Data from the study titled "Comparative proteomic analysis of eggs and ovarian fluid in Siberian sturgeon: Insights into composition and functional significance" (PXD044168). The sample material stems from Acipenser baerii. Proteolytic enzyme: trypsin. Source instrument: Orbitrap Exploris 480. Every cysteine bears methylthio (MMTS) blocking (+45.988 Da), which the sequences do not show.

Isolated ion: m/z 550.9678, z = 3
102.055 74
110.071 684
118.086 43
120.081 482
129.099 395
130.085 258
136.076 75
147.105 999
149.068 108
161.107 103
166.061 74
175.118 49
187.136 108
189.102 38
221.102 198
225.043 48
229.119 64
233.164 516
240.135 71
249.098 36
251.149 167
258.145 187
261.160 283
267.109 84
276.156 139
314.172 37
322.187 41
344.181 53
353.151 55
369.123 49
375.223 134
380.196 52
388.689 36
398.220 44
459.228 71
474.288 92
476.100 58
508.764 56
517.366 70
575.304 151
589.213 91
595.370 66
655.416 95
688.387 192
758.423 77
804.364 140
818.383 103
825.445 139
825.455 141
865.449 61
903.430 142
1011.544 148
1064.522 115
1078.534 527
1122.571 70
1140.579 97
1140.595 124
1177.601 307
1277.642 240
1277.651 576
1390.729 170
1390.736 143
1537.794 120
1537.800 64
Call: LFLHESVHDVVVEK
Assignment confidence: almost certain
Modifications: none; Matched intensity: 54%; Cleavages seen: 11 of 13; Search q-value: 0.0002; Residues whose order the peaks leave open: S6-V7, E13-K14
Explained peaks:
imm E: 102.055
imm H: 110.071
imm F: 120.081
y1-NH3: 130.085
int(VE): 229.119
a2: 233.164
int(HE-H2O): 249.098
int(LH): 251.149
y2-H2O: 258.145
b2: 261.160
int(HE): 267.109
y2: 276.156
int(DVV): 314.172
y3: 375.223
int(FLH): 398.220
y4: 474.288
y6: 688.387
y7: 825.445
y9: 1011.544
b9: 1078.534
y10-H2O: 1122.571
y10: 1140.595
b10: 1177.601
y11: 1277.651
y12: 1390.736
y13: 1537.800